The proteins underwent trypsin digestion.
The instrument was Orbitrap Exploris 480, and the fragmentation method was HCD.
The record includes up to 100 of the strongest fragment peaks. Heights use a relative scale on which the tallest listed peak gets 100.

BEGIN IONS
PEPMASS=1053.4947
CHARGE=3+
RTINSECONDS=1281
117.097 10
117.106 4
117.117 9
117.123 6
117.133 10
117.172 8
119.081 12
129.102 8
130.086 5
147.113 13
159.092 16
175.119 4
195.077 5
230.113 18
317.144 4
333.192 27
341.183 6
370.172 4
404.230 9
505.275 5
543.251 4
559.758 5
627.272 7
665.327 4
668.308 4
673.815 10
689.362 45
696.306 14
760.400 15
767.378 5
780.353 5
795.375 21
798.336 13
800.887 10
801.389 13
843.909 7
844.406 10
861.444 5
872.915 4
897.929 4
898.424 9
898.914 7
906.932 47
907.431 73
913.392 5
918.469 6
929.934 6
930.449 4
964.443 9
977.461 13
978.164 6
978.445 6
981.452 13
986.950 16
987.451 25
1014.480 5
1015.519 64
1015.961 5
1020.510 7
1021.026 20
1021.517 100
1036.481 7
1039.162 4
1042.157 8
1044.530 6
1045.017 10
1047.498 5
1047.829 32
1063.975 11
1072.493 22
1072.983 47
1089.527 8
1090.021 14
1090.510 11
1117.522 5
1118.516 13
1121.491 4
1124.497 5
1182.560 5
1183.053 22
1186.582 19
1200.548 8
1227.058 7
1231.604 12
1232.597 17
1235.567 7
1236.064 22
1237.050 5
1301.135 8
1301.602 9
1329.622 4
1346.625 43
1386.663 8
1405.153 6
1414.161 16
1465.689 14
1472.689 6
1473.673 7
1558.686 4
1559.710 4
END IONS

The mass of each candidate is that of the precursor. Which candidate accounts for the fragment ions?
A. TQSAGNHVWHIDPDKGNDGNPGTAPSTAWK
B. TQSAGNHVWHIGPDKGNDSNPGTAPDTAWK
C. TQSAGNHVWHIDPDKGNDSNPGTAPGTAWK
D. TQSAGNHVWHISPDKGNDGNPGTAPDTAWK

(A)

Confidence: confident
Interpreted peaks:
mz,ion
907.43,y(18)(2+)+i
1015.52,y(10)
906.93,y(18)(2+)
689.36,y(6)
1346.63,b(12)
1047.83,precursor-17(3+)
333.19,y(2)
987.45,b(18)(2+)+i
1072.49,b(20)(2+)
795.38,b(8)
1186.58,y(12)
230.11,b(2)
159.09,immonium W
986.95,b(18)(2+)
760.40,y(7)
1090.02,y(21)(2+)+i
696.31,b(7)
1118.52,b(10)
801.39,y(16)(2+)+i
147.11,y(1)
981.45,b(9)
1231.60,b(11)
1063.98,b(20)-17(2+)
800.89,y(16)(2+)
673.82,b(12)(2+)
844.41,y(8)-17
898.42,y(18)-17(2+)
1301.60,y(13)
404.23,y(3)
964.44,y(19)(2+)
129.10,y(1)-18
1089.53,y(21)(2+)
843.91,b(15)(2+)
1227.06,b(24)-17(2+)
627.27,int PDKGND
1235.57,b(24)(2+)
1472.69,y(15)
918.47,y(9)
978.45,b(18)-17(2+)
341.18,int PDK
1405.15,b(28)-17(2+)
1047.50,precursor-18(3+)
130.09,y(1)-17
767.38,a(8)
1182.56,y(22)(2+)
505.28,y(4)
861.44,y(8)
559.76,b(10)(2+)
1558.69,b(14)
317.14,b(3)
370.17,b(4)-18
668.31,a(7)
897.93,y(18)-18(2+)